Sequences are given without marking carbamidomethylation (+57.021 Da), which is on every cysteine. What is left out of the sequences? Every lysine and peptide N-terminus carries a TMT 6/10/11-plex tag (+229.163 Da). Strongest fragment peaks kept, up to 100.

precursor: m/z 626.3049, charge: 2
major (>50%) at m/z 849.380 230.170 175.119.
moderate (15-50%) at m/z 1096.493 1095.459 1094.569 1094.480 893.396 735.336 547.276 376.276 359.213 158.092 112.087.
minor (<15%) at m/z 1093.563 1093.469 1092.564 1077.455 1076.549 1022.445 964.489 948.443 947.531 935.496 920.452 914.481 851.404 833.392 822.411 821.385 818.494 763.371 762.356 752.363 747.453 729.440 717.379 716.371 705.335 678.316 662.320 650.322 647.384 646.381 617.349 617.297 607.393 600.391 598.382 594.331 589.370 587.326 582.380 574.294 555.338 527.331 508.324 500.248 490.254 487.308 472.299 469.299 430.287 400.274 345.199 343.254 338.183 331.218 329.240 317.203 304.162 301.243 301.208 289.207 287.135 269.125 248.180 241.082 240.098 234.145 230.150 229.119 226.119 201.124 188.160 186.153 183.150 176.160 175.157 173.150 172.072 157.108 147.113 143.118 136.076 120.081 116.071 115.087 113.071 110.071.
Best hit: EMGMGNVER, firm
PTMs: only the fixed ones | Precursor error: +0.2 ppm | Share of listed intensity explained: 48% | Bond coverage: 8 of 8 | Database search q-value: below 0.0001 | Source protein: Midasin (MDN1, Q9NU22) | Residues: 4216-4224
Peak assignments: y1 at 175.119; intact tag at 230.170; b6 at 849.380; b1 at 359.213; y8 at 893.396; b3 at 547.276; b5 at 735.336; y1-NH3 at 158.092; imm R-NH3 at 112.087; a1 at 331.218; b4 at 678.316; y2 at 304.162; a6 at 821.385; y7 at 762.356; y2-NH3 at 287.135; b2 at 490.254; a7 at 920.452; b7 at 948.443; y5 at 574.294; a4 at 650.322; y4-NH3 at 500.248; y1-H2O at 157.108; precursor-H2O++ at 617.297; y6 at 705.335

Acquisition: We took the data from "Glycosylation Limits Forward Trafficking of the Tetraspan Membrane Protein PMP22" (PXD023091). Material from Homo sapiens was analysed. Conditions of this sample: strain: HEK293; material: cell lysate; treatment: anti-myc co-immunoprecipitation (PMP22 bait); extract: anti-myc immunoprecipitate; method: TMT 6-plex, MudPIT LC-MS/MS. The protease here was trypsin. The peptide ions were fragmented by HCD.